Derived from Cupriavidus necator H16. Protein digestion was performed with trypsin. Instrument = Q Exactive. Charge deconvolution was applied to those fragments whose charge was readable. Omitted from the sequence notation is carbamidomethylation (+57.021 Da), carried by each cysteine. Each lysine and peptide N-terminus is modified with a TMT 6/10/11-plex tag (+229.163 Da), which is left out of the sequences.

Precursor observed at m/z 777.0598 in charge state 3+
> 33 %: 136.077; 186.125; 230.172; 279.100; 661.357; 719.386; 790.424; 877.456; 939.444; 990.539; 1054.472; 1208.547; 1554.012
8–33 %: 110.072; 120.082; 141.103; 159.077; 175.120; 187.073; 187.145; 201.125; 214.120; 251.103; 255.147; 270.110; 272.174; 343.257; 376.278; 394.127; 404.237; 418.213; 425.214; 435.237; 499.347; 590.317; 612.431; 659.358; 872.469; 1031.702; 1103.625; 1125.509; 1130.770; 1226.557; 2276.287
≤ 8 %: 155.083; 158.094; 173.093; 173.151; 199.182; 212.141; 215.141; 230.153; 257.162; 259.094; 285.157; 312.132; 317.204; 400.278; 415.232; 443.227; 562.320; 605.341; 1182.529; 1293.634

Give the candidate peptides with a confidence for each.
SSWADYDATLISAGGGIYPR
Confidence: 0.99

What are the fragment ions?
imm(Y) (136.077); y(9) (877.456); b(9)-H2O (1208.547); y(7) (719.386); b(4) (661.357); b(7) (1054.472); y(10) (990.539); cleaved tag (230.172); y(8) (790.424); b(6) (939.444); internal DY (279.100); b(9) (1226.557); b(3) (590.317); y(2)-NH3 (255.147); b(8) (1125.509); y(2) (272.174); y(1) (175.120); y(3)-NH3 (418.213); y(3) (435.237); internal DY-CO (251.103); internal DYD (394.127); b(2) (404.237); y(11) (1103.625); internal IS (201.125); internal SA (159.077); internal AD (187.073); internal TL-CO (187.145); internal GGGI (285.157); b(1) (317.204); internal AT-H2O (155.083); internal AT (173.093); y(1)-NH3 (158.094); y(5) (605.341); internal TL (215.141); a(3) (562.320)

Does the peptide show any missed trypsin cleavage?
None.